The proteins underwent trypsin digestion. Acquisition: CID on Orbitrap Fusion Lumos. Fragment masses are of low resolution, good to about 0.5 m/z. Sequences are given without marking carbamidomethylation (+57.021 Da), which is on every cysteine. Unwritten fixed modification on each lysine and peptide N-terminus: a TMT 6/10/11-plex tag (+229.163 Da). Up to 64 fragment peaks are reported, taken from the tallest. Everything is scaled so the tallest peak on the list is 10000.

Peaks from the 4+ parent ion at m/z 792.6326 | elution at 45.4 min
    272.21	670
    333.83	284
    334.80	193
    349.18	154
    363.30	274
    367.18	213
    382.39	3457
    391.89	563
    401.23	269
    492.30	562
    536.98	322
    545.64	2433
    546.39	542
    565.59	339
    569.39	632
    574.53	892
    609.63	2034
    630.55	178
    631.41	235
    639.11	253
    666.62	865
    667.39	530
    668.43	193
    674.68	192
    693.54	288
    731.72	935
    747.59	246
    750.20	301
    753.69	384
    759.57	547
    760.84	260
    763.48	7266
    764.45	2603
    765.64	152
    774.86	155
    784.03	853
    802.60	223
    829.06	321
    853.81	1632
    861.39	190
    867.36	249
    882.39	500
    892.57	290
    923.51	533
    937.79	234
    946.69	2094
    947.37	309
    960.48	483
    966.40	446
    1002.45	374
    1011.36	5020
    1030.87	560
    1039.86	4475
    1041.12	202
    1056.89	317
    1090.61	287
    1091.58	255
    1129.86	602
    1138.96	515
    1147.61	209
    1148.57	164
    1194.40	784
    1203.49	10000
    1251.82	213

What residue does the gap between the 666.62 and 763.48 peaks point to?
The observed gap, 96.86, agrees with the residue mass of proline (P), 97.05.

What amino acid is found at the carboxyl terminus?
Arginine [R].

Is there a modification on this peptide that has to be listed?
No, none to report.

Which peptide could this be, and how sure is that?
RPGGAGGPPIQDEDEGEEGPTEPPPAEPR [confident, 99%]

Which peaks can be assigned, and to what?
y2 272.21, y6^2 333.83, b6^2 363.30, y7^2 382.39, b7^2 391.89, y3 401.23, b10^2 545.64, y5 569.39, y11^2 574.53, b11^2 609.63, y6 666.62, b13^2 or y14^2 731.72, y7 763.48, b15^2 or y16^2 853.81, y8 892.57, b17^2 946.69, b18^2 1011.36, b19^2 or y19^2 1039.86, y10 1090.61, y11 1147.61, y11 13C 1148.57, b22^2 1203.49, b23^2 1251.82

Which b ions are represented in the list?
b6, b7, b10, b11, b17, b18, b22 and b23.

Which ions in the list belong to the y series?
y2, y3, y5, y6, y7, y8, y10 and y11.

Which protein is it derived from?
Protein phosphatase 1 regulatory subunit 12C (PPP1R12C, Q9BZL4), residues 364 to 392.

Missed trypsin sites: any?
There are none.